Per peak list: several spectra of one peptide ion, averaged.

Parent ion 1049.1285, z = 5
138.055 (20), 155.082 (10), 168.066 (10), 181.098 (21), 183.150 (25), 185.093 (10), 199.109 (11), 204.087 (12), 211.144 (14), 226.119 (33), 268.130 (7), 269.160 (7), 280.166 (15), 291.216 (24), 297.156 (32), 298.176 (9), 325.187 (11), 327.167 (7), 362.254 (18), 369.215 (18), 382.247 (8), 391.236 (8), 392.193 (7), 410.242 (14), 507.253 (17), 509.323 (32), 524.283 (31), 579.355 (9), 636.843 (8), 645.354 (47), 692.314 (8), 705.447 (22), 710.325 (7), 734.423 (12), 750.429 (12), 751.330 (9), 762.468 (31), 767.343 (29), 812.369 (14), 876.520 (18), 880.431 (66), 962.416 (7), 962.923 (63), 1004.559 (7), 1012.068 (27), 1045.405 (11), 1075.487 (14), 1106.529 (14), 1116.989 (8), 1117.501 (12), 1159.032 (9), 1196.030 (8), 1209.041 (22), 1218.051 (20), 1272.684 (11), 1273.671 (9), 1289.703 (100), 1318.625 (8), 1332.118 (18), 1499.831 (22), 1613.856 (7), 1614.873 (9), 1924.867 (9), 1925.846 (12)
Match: (itraq4)-NSNSYGIPEPAHAY(ph)AQPQTTTPLPTVASTPGAAINPLPSTQNGPVFAK(itraq4)
Conf.: high
Modifications: an iTRAQ 4-plex tag on the N-terminus, phosphorylation on Y14 and an iTRAQ 4-plex tag on K48; Monoisotopic mass: 5240.6063 Da; Bonds covered: 18 of 47; Protein match: Crk-like protein (Crkl, P47941); Residues: 194-241; Organism: Mus musculus; Residues the ladder does not order: N1-Y5, P8-E9, P10-Q16, P17-Q18, T19-L23, P24-T29, P30-I34, P36-L37, P38-T40, P44-V45
Peak annotations: int(PG) (155.082), int(TP-H2O) (181.098), int(IP-CO) (183.150), int(PS) (185.093), int(TP) (199.109), int(IP) (211.144), int(QP) (226.119), int(PTV-H2O) (280.166), y1 (291.216), int(AQP) (297.156), int(PTV) (298.176), int(INP) (325.187), int(PQT) (327.167), y2 (362.254), int(PTVA) (369.215), int(PGAAI) (410.242), y3 (509.323), int(PGAAIN) (524.283), int(PLPTVA) (579.355), y11-NH3^2+ (636.843), y11^2+ (645.354), b5-H2O (692.314), y5 (705.447), b5 (710.325), y13^2+ (750.429), y6 (762.468), b6 (767.343), y7 (876.520), b7 (880.431), b16^2+ (962.923), y8 (1004.559), y19^2+ (1012.068), b18^2+ (1075.487), b9 (1106.529), b19-H2O^2+ (1116.989), b19-NH3^2+ (1117.501), b21-H2O^2+ (1218.051), y11-NH3 (1272.684), y11-NH3 isotope (1273.671), y11 (1289.703), b23^2+ (1332.118), y13 (1499.831), y14 (1613.856), y14 isotope (1614.873), b16 (1924.867), b16 isotope (1925.846)

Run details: The sample derives from Mus musculus. Fragmentation method: HCD.